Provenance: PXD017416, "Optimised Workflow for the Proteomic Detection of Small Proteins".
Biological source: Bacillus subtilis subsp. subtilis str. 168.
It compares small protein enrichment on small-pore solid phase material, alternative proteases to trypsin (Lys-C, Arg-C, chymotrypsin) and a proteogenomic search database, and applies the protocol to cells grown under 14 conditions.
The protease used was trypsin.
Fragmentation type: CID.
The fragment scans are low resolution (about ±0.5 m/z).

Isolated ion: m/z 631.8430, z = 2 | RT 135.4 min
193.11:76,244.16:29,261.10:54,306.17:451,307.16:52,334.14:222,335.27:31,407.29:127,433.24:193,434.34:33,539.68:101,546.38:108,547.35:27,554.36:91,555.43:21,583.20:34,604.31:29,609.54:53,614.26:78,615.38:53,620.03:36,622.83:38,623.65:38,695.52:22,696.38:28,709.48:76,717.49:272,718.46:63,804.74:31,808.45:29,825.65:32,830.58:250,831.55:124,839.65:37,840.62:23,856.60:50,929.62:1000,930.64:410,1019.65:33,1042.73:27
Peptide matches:
  [+57.0215]-YIVLYFYPK, 85%
PTMs: carbamidomethylation on the N-terminus; Elemental formula: C66H91N11O14; Backbone bonds with an ion: 7 of 8; Protein match: Peroxiredoxin Bcp (ygaF, Q796Y8); Protein positions: 31-39; Species: Bacillus subtilis; Measured neutral mass: 1261.671 Da; Order not shown by the fragments: P8-K9
Explained peaks: 244.16 is y2; 407.29 is y3; 554.36 is y4; 717.49 is y5; 830.58 is y6; 929.62 is y7; 1042.73 is y8; 334.14 is b2; 433.24 is b3; 546.38 is b4; 709.48 is b5; 856.60 is b6; 1019.65 is b7; 193.11 is a1; 306.17 is a2; 434.34 is b3 isotope; 547.35 is b4 isotope; 555.43 is y4 isotope; 718.46 is y5 isotope; 831.55 is y6 isotope; 930.64 is y7 isotope